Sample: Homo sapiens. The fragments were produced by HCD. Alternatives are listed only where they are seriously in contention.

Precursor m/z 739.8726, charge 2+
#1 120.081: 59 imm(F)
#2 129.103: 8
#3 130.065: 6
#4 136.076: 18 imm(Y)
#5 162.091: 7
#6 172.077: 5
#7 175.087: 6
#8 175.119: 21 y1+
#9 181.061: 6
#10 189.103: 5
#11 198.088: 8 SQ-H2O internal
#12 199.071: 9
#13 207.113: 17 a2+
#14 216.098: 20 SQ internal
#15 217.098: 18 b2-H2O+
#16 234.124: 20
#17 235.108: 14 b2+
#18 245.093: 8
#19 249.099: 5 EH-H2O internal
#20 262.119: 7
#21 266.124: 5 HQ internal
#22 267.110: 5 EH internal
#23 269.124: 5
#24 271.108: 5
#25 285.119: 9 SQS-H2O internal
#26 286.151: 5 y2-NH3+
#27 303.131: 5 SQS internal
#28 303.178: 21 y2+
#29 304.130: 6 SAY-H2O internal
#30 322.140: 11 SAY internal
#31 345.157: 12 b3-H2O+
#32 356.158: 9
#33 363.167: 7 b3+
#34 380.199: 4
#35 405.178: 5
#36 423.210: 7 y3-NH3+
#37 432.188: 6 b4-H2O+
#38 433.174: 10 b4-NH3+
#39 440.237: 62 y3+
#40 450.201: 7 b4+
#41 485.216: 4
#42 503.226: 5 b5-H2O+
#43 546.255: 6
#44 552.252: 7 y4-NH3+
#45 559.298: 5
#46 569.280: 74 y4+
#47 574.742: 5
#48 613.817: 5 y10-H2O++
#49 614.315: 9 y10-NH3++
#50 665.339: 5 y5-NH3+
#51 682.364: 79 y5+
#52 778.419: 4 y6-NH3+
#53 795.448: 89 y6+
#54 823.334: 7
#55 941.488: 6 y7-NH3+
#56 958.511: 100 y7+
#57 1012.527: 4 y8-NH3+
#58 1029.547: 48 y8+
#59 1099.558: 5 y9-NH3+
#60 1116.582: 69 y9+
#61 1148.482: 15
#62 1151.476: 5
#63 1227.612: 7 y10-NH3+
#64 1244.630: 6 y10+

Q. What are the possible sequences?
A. {"FSQSAYLIEHQR": 0.99}

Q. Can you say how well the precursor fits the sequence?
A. The deviation from the calculated m/z of 739.8730 is -0.5 ppm.

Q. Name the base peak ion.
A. The ion at m/z 958.511 is y7+, corresponding to the last 7 residues (YLIEHQR), charge 1+.

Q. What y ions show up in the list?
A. y1, y2, y3, y4, y5, y6, y7, y8, y9 and y10.

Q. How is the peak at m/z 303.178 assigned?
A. The ion observed at m/z 303.178 is y2+. It represents the last 2 residues (QR), charge 1+.